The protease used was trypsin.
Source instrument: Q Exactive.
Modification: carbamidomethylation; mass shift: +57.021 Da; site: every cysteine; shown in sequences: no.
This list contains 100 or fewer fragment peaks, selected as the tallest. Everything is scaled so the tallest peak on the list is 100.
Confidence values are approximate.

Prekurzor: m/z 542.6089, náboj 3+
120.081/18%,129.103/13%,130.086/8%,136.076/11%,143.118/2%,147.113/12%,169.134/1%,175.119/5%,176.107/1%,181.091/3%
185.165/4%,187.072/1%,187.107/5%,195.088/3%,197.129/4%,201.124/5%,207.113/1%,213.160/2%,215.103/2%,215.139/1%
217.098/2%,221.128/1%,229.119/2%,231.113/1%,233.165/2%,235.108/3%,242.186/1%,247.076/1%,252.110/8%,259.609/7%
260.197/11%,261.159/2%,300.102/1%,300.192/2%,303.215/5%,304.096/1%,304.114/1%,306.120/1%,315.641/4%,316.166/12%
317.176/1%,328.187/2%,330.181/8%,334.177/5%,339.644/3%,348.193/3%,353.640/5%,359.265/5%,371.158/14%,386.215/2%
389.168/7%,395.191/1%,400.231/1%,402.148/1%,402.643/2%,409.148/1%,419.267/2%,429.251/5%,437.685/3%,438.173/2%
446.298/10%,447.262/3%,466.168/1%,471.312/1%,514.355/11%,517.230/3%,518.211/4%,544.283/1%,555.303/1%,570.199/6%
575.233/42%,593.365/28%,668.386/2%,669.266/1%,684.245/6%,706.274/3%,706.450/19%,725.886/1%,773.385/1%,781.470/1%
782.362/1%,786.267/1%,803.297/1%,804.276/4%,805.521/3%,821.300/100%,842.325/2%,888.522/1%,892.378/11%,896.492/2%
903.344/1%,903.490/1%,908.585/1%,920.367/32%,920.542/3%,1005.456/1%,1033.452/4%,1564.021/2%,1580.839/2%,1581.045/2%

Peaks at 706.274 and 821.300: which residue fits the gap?
Gap 115.026: aspartate (D), residue mass 115.027.

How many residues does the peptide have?
Length: 14 residues.

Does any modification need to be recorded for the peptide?
No, none.

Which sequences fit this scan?
HNHEGMDVIFSVIK (confident)

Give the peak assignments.
147.113 y1+, 260.197 y2+, 359.265 y3+, 446.298 y4+, 593.365 y5+, 706.450 y6+, 805.521 y7+, 920.542 y8+, 252.110 b2+, 389.168 b3+, 195.088 b3++, 518.211 b4+, 259.609 b4++, 575.233 b5+, 706.274 b6+, 353.640 b6++, 821.300 b7+, 920.367 b8+, 1033.452 b9+, 517.230 b9++, 129.103 y1-H2O+, 130.086 y1-NH3+, 242.186 y2-H2O+, 215.139 y4-NH3++, 371.158 b3-H2O+, 803.297 b7-H2O+, 804.276 b7-NH3+, 402.148 b7-H2O++, 402.643 b7-NH3++, 903.344 b8-NH3+, 892.378 a8+, 1005.456 a9+, 185.165 VI-CO internal, 187.072 EG internal, 187.107 SV internal, 207.113 FS-CO internal, 213.160 VI internal, 215.103 DV internal, 217.098 FS-H2O internal, 233.165 IF-CO internal, 235.108 FS internal, 247.076 MD internal, 261.159 IF internal, 300.192 SVI internal, 304.096 GMD internal, 316.166 FSV-H2O internal, 328.187 DVI internal, 330.181 IFS-H2O internal, 334.177 FSV internal, 348.193 IFS internal, 438.173 NHEG internal, 447.262 VIFS internal, 120.081 imm(F)

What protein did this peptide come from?
Cupin domain-containing protein (TPHV1_30074, A0A0B7GU35, Treponema phagedenis), residues 36 to 49 (shared; other genes: 1).

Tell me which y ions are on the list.
y1, y2, y3, y4, y5, y6, y7 and y8.

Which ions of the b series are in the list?
b2, b3, b4, b5, b6, b7, b8 and b9.

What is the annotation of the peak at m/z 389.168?
m/z 389.168 is identified as b3+, representing the first 3 residues (HNH), charge 1+.